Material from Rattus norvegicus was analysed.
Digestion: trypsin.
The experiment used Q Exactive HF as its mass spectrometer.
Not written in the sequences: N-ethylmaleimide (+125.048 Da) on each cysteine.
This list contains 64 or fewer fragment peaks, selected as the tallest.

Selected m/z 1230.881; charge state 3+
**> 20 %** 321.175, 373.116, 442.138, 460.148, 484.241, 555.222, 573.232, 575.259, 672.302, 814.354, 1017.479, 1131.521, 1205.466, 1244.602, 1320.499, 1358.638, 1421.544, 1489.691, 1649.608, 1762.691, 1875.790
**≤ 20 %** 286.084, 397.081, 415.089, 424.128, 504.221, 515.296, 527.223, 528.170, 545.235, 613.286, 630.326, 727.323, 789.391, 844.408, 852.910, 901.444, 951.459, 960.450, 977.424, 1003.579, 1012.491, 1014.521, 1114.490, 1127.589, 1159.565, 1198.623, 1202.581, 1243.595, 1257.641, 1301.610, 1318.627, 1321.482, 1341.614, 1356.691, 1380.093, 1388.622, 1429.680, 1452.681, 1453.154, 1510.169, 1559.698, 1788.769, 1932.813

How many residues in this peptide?
It has 30 residues.

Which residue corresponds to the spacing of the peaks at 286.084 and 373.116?
The observed gap, 87.032, agrees with the residue mass of serine (S), 87.032.

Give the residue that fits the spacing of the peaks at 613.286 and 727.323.
Difference 114.037, in line with asparagine (N) (residue mass 114.043).

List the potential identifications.
- CGSSLVDKPFAAKEEQLLCTDCYSNEYSSK - 99%

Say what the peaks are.
y3 (321.175), y4 (484.241), y5 (613.286), y6 (727.323), y7 (814.354), y8 (977.424), y9 (1205.466), y10 (1320.499), y11 (1421.544), y12 (1649.608), y13 (1762.691), y14 (1875.790), y22 2+ (1388.622), y23 2+ (1452.681), y24 2+ (1510.169), y25 2+ (1559.698), b2 (286.084), b3 (373.116), b4 (460.148), b5 (573.232), b6 (672.302), b9 (1012.491), b10 (1159.565), b12 (1301.610), b15 2+ (844.408), b21 2+ (1243.595), y22-NH3 2+ (1380.093), b4-H2O (442.138), b5-H2O (555.222), a5 (545.235), int PFAAK (515.296)

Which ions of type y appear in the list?
y3, y4, y5, y6, y7, y8, y9, y10, y11, y12, y13, y14, y22, y23, y24 and y25.

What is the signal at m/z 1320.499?
Peak m/z 1320.499 -> y10: the last 10 residues (DCYSNEYSSK), charge 1+.

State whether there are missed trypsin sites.
Missed sites: 1, after K13.

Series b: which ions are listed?
b2, b3, b4, b5, b6, b9, b10, b12, b15 and b21.